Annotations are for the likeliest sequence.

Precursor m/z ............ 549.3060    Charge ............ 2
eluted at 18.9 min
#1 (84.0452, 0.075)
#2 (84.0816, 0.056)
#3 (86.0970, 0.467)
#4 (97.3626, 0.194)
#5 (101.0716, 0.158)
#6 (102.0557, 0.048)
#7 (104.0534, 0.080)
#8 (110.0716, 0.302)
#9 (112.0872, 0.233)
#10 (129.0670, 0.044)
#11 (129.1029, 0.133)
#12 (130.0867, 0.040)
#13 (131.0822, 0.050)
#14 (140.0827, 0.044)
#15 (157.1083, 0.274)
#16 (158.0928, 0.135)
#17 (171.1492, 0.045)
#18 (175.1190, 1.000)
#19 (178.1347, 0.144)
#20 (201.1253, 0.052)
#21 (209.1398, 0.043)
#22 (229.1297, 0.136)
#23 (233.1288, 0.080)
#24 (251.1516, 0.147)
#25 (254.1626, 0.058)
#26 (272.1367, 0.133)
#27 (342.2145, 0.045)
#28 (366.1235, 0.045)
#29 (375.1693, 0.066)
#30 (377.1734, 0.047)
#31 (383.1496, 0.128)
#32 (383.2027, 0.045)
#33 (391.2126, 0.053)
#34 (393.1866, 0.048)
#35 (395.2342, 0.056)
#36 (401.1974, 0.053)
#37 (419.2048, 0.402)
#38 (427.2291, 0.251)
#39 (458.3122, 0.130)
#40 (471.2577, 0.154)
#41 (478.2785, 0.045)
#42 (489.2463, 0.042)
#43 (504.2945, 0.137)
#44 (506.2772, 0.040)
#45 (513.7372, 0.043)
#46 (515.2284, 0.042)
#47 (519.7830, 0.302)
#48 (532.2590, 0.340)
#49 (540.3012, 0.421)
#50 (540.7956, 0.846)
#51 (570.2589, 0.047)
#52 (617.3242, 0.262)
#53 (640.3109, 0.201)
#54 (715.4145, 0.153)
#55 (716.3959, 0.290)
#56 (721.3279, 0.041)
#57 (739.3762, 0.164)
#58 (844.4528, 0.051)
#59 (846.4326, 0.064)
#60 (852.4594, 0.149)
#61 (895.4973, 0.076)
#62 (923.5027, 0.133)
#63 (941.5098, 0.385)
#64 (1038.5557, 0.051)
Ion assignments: 175.1190 y1+ +R, 458.3122 y4+ +VLA, 715.4145 y7+ +GAE, 844.4528 y8+ +E, 941.5098 y9+ +P, 471.2577 y9++, 254.1626 b2+ +RP, 383.2027 b3+ +E, 640.3109 b6+ +GAE, 739.3762 b7+ +V, 852.4594 b8+ +L, 923.5027 b9+ +A, 157.1083 y1-H2O+, 158.0928 y1-NH3+, 229.1297 y2-NH3+, 342.2145 y3-NH3+, 895.4973 a9+, 540.3012 prec-H2O++, 540.7956 prec-NH3++, 101.0716 internal GA-CO, 129.0670 internal GA, 84.0452 imm. E-H2O, 86.0970 imm. L/I, 102.0557 imm. E, 112.0872 imm. R-NH3
Plausible peptides:
  RPEGAEVLAR (99%)
Formula: C46H80N16O15; Calculated mass: 1096.5989 Da; Error: -1.3 ppm; Matched intensity: 56%; Bonds covered: 7 of 9; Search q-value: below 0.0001; From protein: Glutamine amidotransferase class-I (Pden_1396, A1B1V3); Protein positions: 142-151; Species: Paracoccus denitrificans; Precursor neutral mass: 1096.597 Da; Order not fixed by the main ion series: G4-E6

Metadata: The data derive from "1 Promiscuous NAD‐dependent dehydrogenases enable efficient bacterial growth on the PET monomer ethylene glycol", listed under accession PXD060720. In terms of species, the sample is from Paracoccus denitrificans SD1. Recorded for this sample: material: cells. Protease: trypsin. For these measurements the instrument was Orbitrap Exploris 480 and fragmentation was done by HCD.